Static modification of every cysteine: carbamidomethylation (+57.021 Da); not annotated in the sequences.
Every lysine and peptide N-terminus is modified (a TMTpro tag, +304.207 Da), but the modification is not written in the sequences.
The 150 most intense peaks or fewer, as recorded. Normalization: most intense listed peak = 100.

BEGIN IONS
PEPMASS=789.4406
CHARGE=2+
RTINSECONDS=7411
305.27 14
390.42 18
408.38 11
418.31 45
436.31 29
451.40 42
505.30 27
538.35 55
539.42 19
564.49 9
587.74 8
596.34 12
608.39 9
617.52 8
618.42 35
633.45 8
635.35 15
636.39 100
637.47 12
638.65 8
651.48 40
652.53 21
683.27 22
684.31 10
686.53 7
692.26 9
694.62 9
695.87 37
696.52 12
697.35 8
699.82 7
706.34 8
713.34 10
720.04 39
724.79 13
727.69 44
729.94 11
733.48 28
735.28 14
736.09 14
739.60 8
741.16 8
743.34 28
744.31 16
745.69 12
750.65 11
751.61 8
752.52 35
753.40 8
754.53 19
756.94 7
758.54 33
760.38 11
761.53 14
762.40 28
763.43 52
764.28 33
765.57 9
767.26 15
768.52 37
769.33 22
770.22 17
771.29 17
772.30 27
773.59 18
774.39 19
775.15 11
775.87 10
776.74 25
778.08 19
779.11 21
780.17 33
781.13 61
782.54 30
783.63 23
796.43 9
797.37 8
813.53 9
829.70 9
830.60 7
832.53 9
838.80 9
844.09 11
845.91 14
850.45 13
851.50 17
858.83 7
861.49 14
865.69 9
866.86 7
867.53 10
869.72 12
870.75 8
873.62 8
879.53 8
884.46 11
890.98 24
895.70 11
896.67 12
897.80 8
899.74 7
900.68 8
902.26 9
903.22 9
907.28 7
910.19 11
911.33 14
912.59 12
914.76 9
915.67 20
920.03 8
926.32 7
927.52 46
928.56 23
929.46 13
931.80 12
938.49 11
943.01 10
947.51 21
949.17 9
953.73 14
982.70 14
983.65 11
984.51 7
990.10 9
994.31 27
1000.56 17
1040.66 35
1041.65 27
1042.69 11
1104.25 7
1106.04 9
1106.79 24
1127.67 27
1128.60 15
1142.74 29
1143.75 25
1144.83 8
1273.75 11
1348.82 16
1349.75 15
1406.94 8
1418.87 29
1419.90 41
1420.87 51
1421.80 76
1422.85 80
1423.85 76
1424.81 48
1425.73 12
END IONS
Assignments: 451.40 [y(1)], 538.35 [y(2)], 651.48 [y(3)], 782.54 [y(4)], 895.70 [y(5)], 982.70 [y(6)], 1142.74 [y(7)], 436.31 [b(1)], 596.34 [b(2)], 796.43 [b(4)], 927.52 [b(5)], 1040.66 [b(6)], 1127.67 [b(7)], 633.45 [y(3)-H2O], 408.38 [a(1)], 780.17 [precursor-H2O++], 539.42 [y(2) isotope], 652.53 [y(3) isotope], 928.56 [b(5) isotope], 983.65 [y(6) isotope], 1041.65 [b(6) isotope], 1128.60 [b(7) isotope], 1143.75 [y(7) isotope]
Candidates:
  MCSLMLSK	almost certain
PTMs: only the fixed ones
Monoisotopic mass: 1576.8636 Da
Backbone bonds with an ion: 7 of 7
Protein match: Eukaryotic translation initiation factor 4 gamma 2 (EIF4G2, P78344)
Protein positions: 281-288
Organism: Homo sapiens
Observed mass: 1576.867 Da
Stretches of unproven order: none

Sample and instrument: The material is from Homo sapiens. Recorded for this sample: strain: HEK293A; material: cells; extract: streptavidin pulldown of biotinylated proteins; multiplexed conditions: Galphaq(Q209L)-TurboID, Galphaq(wild type)-TurboID, TurboID-CaaX control. Enzyme: trypsin. Precursors were fragmented using CID; instrument: Orbitrap Fusion. MS2 resolution: low (0.5 m/z tolerance).